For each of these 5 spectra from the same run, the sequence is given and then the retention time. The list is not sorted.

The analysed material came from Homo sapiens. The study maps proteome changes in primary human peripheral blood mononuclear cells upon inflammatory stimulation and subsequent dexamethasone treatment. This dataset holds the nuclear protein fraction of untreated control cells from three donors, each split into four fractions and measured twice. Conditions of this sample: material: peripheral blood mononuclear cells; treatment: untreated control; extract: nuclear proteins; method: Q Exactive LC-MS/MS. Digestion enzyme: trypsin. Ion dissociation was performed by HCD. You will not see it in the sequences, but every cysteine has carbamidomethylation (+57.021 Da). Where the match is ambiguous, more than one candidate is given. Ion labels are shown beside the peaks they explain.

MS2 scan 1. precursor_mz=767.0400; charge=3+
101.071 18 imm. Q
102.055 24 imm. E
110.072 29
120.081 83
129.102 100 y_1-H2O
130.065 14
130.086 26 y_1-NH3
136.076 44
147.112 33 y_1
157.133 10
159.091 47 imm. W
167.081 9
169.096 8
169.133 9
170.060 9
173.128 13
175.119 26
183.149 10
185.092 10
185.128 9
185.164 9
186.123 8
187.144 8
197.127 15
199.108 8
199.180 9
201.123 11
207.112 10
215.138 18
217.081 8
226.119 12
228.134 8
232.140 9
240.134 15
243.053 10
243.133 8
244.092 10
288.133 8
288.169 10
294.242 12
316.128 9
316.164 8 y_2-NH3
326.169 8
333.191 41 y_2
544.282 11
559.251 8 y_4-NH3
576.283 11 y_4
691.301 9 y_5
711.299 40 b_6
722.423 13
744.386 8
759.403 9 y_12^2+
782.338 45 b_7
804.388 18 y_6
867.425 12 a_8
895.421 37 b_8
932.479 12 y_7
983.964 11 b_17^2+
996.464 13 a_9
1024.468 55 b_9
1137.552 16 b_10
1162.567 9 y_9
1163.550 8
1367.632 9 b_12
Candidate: (pyro)-QAQREDALELTEKLDQDWK [90%]
RT (min): 153.4

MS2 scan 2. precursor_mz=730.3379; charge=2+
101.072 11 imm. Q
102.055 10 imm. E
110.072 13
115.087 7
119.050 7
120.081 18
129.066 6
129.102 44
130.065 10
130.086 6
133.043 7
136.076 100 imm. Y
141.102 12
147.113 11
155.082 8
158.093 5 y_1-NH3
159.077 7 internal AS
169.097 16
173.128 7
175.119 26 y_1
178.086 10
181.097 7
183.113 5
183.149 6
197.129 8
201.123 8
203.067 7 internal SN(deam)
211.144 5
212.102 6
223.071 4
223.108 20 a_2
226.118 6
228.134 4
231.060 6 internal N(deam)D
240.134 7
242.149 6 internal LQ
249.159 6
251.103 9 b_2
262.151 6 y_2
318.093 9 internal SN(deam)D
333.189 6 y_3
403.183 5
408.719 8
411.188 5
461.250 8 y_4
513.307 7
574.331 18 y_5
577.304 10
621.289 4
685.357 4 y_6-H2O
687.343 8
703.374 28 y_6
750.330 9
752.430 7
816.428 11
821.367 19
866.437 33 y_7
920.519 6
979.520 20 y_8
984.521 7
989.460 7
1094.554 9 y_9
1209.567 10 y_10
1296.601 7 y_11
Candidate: YSN(deam)DLYELQASR [99%]
RT (min): 83.2

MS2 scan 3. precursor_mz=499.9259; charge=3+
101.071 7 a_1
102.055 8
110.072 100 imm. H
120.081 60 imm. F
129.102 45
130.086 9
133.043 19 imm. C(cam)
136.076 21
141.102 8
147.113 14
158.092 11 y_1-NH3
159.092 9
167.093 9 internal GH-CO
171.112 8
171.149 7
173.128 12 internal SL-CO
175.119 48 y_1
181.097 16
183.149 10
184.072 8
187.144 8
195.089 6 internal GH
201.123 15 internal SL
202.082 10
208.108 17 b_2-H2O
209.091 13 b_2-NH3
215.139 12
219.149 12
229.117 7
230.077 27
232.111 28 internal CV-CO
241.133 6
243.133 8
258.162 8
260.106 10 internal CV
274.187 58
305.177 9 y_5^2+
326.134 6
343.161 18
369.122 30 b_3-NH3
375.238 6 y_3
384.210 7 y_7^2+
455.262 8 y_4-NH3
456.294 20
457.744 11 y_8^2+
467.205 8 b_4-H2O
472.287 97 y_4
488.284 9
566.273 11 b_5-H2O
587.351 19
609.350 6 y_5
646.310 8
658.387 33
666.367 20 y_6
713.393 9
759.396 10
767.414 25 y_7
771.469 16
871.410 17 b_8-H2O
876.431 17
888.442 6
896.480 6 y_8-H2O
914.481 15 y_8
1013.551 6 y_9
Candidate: QPCVVFTGHPSLR [99%]
RT (min): 56.0

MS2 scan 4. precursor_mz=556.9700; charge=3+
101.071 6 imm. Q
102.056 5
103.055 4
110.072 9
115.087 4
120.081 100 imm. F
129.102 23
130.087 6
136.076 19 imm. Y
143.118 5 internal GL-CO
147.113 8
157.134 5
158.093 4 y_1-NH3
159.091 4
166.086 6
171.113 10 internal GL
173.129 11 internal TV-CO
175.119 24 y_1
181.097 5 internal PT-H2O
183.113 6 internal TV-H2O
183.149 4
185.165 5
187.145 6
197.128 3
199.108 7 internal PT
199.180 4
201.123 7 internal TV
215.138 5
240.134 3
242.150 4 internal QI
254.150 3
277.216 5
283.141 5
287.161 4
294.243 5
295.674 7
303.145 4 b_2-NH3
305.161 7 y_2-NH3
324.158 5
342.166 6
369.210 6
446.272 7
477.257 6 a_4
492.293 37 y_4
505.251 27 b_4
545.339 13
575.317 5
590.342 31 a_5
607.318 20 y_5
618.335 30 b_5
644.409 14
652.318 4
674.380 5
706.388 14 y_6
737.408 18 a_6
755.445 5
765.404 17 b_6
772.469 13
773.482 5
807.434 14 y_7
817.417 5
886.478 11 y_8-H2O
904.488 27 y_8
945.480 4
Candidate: YRGQIFPTVN(deam)GLFR [90%]
RT (min): 154.1

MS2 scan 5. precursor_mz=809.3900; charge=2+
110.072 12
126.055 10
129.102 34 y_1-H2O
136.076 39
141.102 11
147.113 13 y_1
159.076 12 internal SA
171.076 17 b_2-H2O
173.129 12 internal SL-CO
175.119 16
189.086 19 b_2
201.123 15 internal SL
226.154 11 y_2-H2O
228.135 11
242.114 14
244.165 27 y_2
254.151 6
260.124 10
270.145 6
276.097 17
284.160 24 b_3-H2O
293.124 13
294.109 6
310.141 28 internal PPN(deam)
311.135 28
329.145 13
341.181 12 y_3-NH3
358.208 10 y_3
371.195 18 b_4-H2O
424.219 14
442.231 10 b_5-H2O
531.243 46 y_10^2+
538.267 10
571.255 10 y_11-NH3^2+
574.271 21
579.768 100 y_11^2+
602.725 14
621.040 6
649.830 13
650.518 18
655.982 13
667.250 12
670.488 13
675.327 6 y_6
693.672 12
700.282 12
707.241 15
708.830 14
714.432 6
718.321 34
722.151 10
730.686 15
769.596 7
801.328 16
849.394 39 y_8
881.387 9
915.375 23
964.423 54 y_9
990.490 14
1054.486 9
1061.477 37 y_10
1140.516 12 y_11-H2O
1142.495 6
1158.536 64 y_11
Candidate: TSLSAPPN(deam)SSSTENPK [90%]
RT (min): 12.8